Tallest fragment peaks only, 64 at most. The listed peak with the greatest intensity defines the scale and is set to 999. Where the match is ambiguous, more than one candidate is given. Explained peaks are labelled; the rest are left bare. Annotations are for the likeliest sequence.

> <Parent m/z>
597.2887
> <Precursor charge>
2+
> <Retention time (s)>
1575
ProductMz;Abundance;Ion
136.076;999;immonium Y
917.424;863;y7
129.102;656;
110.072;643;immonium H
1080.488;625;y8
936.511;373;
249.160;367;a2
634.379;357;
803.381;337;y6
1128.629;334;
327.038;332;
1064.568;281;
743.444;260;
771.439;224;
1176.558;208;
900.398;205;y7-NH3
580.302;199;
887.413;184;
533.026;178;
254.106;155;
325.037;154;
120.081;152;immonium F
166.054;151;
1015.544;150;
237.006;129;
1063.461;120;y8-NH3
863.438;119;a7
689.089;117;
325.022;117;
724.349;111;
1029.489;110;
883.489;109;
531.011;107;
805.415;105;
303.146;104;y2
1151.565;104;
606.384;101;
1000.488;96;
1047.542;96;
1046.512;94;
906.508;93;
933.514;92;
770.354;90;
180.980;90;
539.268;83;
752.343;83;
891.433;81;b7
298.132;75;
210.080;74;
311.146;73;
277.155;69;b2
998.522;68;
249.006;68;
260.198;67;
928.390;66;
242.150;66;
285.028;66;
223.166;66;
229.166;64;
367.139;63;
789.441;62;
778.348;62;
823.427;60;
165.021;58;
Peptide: IYNSQREHF
Conf.: confident, 99%
Modified residues: none
Theoretical neutral mass: 1192.5625 Da
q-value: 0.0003
Precursor neutral mass: 1192.563 Da
Order taken from the database: S4-E7, H8-F9

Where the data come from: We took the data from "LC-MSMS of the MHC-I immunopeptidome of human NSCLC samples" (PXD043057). Sample organism: Homo sapiens. Undigested sample; no protease applied. Analysis was carried out on orbitrap.